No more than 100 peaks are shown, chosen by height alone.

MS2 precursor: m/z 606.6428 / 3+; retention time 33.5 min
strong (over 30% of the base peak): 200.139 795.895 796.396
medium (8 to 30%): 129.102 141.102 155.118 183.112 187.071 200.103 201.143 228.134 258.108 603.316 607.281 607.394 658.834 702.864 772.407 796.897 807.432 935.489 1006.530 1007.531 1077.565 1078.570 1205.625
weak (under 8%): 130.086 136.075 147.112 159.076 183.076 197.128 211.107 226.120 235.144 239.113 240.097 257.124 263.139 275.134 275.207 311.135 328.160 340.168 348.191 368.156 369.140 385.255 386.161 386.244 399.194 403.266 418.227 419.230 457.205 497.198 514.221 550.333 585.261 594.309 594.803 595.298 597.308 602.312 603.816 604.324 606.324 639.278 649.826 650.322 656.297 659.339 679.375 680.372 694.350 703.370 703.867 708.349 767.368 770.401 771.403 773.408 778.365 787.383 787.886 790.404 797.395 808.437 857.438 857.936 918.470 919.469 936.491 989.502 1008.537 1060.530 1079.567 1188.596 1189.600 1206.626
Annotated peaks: 147.112 = y1, 275.207 = y2, 403.266 = y3, 550.333 = y4, 679.375 = y5, 807.432 = y6, 935.489 = y7, 1006.530 = y8, 1077.565 = y9, 1205.625 = y10, 603.316 = y10++, 702.864 = y12++, 795.895 = y14++, 228.134 = b2, 129.102 = y1-H2O, 130.086 = y1-NH3, 385.255 = y3-H2O, 790.404 = y6-NH3, 918.470 = y7-NH3, 989.502 = y8-NH3, 1060.530 = y9-NH3, 1188.596 = y10-NH3, 594.309 = y10-H2O++, 594.803 = y10-NH3++, 658.834 = y11-NH3++, 694.350 = y12-NH3++, 787.383 = y14-NH3++, 211.107 = b2-NH3, 200.139 = a2, 159.076 = int GE-CO, 187.071 = int GE, 200.103 = int AQ, 240.097 = int QE-H2O, 257.124 = int QQ, 258.108 = int QE, 328.160 = int AQQ, 457.205 = int EAQQ, 201.143 = a2 M+1, 603.816 = y10++ M+1, 659.339 = y11-NH3++ M+1, 680.372 = y5 M+1, 703.370 = y12++ M+1, 703.867 = y12++ M+2, 787.886 = y14-NH3++ M+1, 796.396 = y14++ M+1, 796.897 = y14++ M+2, 797.395 = y14++ M+3, 808.437 = y6 M+1, 919.469 = y7-NH3 M+1, 936.491 = y7 M+1, 1007.531 = y8 M+1, 1008.537 = y8 M+2, 1078.570 = y9 M+1, 1079.567 = y9 M+2, 1189.600 = y10-NH3 M+1, 1206.626 = y10 M+1
Call: NIGEAQQAAQQEFQKK, confident, 99%
Modified residues: none
Elemental formula: C77H124N24O27
Calculated mass: 1816.9068 Da
Protein: Outer membrane protein (SAMN05192545_2729, A0ABY0URP3)
Residues: 99-114
Order not shown by the fragments: N1-I2, G3-E4, A5-Q6

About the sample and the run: Material from Maribacter sp. MAR_2009_72 was analysed. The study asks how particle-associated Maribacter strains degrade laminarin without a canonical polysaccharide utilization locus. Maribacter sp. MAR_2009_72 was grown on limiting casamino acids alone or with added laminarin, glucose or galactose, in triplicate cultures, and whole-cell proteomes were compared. Sample conditions: strain: MAR_2009_72 (DSM 29384); material: cells; medium: HaHa_100V with 0.3 g/L casamino acids; treatment: galactose; dose: 2 g/L; time: harvest at OD600 0.25. Digestion: trypsin. Mass spectrometer: Q Exactive HF. Fragmentation method: HCD.